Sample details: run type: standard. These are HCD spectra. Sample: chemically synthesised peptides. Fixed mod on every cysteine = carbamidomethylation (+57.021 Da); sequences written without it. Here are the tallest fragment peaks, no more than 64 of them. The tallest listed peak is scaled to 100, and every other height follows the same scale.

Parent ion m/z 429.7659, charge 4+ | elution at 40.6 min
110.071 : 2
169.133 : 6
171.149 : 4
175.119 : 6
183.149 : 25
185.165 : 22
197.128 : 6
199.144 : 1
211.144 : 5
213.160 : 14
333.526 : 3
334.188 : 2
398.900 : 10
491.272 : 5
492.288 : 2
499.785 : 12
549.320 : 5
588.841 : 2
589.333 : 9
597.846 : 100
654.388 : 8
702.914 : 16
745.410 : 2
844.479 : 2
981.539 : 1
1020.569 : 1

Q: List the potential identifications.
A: IVVPIPVHVNRFAVR, firm, 99%

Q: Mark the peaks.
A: 110.071: immonium H | 169.133: VP-CO internal | 171.149: VV-CO internal | 175.119: y1 | 183.149: PI-CO internal | 185.165: a2 | 197.128: VP internal | 199.144: VV internal | 211.144: PI internal | 213.160: b2 | 333.526: y8+++ | 334.188: PVH internal | 398.900: y10+++ | 491.272: y8-NH3++ | 492.288: y4 | 499.785: y8++ | 549.320: y9++ | 589.333: y10-NH3++ | 597.846: y10++ | 654.388: y11++ | 702.914: y12++ | 745.410: y6-NH3 | 844.479: y7-NH3 | 981.539: y8-NH3

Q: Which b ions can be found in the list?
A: b2.

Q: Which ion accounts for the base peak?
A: The ion y10++ accounts for m/z 597.846: the last 10 residues (PVHVNRFAVR), charge 2+.

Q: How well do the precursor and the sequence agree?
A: The theoretical value, m/z 429.7662, yields a relative error of -0.8 ppm.